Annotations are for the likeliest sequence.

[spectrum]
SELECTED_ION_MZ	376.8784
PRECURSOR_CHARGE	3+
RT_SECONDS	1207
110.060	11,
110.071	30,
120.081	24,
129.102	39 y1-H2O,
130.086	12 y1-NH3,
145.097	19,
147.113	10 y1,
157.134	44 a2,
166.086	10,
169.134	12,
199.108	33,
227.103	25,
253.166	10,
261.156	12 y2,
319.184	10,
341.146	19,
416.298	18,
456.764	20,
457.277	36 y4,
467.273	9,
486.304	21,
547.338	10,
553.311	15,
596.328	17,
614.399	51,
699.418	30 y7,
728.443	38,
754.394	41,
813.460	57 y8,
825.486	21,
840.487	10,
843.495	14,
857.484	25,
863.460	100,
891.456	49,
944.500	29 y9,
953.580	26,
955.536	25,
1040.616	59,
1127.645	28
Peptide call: AIMNGGKPVNK (prob. 0.99)
Chemical formula: C48H85N15O14S
Mass error: +1.1 ppm
Cleavages seen: 6 of 10
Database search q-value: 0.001
Species: Homo sapiens
Residues the ladder does not order: A1-I2, G5-K7, P8-V9
Probable co-eluting peptide: ATPENPTIRK, 3+, precursor 376.21. Ions: y3 416.298 | y5 614.399 | y6 728.443 | y7 857.484

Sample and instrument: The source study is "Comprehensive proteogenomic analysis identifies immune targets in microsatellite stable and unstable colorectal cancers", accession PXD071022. Taxon: Homo sapiens. The sample: material: primary tumor tissue (colon); clinical group: gastrointestinal stromal tumor; extract: HLA class I peptides (W6/32 immunoprecipitation). The peptides under study were measured in the absence of a protease digestion step. Instrument | Orbitrap Ascend.